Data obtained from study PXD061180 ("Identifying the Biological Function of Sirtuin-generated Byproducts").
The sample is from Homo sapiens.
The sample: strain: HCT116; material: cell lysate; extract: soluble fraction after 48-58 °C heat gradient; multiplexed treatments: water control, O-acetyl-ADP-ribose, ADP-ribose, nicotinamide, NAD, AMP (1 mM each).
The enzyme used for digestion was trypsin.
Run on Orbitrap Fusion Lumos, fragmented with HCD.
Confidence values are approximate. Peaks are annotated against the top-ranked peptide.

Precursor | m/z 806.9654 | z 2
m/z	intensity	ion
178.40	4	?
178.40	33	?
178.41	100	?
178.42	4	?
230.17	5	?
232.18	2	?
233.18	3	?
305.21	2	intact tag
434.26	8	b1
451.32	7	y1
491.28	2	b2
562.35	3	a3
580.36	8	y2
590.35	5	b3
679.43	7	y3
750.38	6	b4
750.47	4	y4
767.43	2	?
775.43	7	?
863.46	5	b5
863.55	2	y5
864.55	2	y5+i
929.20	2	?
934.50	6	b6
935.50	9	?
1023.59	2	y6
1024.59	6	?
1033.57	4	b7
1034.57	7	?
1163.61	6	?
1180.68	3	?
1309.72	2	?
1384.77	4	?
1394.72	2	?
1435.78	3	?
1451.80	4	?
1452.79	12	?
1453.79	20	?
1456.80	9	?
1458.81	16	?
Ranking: {"[TMTpro]-EGVC[Carbamidomethyl]LAVEK[TMTpro]": "99%"}
Mods: a TMTpro tag on the N-terminus, carbamidomethylation on C4 and a TMTpro tag on K9; Formula: C58[13C]14H123N13[15N]4O21S; Calculated mass: 1611.9151 Da; Share of listed intensity explained: 22%; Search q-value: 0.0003; From protein: Proteasome subunit alpha type-5 (PSMA5, P28066); Location: 44-52; Species: Homo sapiens; Residues the ladder does not order: none